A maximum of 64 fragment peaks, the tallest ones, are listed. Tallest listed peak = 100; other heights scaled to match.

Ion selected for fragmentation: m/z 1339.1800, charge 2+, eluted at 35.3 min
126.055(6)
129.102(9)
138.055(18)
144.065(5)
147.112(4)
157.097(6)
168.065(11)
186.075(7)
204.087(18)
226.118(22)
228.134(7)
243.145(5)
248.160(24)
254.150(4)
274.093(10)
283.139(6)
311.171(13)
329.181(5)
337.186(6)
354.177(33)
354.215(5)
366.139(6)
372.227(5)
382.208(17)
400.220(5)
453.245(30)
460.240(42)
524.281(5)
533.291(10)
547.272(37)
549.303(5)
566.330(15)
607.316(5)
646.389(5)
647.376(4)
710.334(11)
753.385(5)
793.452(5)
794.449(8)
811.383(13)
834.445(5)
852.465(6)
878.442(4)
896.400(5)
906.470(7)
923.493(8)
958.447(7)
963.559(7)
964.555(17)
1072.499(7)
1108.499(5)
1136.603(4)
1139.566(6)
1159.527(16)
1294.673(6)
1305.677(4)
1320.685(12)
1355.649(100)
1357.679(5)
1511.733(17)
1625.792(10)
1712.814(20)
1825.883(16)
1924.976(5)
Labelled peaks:
147.112: y1+ +K
248.160: y2+ +T
460.240: y4+ +PD
547.272: y5+ +S
710.334: y6+ +Y
811.383: y7+ +T
958.447: y8+ +F
1072.499: y9+ +N
1159.527: y10+ +S
1355.649: y12+ +PV
1511.733: y14+ +GV
1625.792: y15+ +N
1712.814: y16+ +S
1825.883: y17+ +L
1924.976: y18+ +V
1139.566: y21++ +PQQ
157.097: b2+ +GV
228.134: b3+ +A
329.181: b4+ +T
400.220: b5+ +A
753.385: b8+ +PQQ
852.465: b9+ +V
311.171: b4-H2O+
382.208: b5-H2O+
607.316: b7-H2O+
834.445: b9-H2O+
1305.677: b14-NH3+
129.102: a2+
372.227: a5+
226.118: PQ internal
254.150: GVP internal
354.177: PQQ internal
453.245: PQQV internal
566.330: PQQVL internal
Proposed peptide: GVATAPQQVLSNGVPVSNFTYSPDTK (0.99)
Modified residues: none
Monoisotopic mass: 2676.3395 Da
Error: +2.2 ppm
Intensity explained: 71%
Backbone bonds with an ion: 19 of 25

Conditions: Species of origin: Homo sapiens. Sample details: material: urine; clinical group: healthy; extract: protein fraction (ultrafiltration retentate, digested); fraction: fraction 3-5; method: LC-MS/MS, Q Exactive. Fragmentation: HCD.